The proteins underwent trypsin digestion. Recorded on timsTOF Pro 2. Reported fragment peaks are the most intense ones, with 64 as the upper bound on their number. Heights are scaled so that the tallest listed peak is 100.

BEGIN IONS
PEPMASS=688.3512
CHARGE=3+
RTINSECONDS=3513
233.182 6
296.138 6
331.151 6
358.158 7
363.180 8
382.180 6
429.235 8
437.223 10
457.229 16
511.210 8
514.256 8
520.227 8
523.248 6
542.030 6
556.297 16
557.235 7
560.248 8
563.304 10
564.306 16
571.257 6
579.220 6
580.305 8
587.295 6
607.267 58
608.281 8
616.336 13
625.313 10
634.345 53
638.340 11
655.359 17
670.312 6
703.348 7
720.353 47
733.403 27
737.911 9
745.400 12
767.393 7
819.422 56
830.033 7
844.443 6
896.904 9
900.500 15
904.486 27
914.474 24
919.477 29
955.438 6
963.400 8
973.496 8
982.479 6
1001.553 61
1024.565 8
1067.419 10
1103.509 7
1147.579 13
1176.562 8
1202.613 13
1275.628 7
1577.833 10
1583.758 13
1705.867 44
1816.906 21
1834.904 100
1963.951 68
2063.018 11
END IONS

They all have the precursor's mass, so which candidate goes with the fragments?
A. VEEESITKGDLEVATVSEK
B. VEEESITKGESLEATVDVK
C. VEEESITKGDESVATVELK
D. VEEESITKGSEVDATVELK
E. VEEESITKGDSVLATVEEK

Option: A; peptide: VEEESITKGDLEVATVSEK. Totals of matched b and y ions: 12 for A, 9 for B, 9 for C, 9 for D and 9 for E.

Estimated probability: 0.99
Fragment matches:
y17	1834.904
y18	1963.951
y6	634.345
y16	1705.867
y7	733.403
y17-H2O	1816.906
b15-H2O	1583.758
y11	1147.579
y6-H2O	616.336
y14++	745.400
precursor	2063.018
y12++	638.340
y5	563.304
y3	363.180
b9	973.496
b3	358.158
y18++	982.479
y8-H2O	844.443
Likely also present: VDEIVVLSGDNSK/2 at m/z 687.86, with b4 457.229, b5 556.297, y6 607.267, b6 655.359, y12 1275.628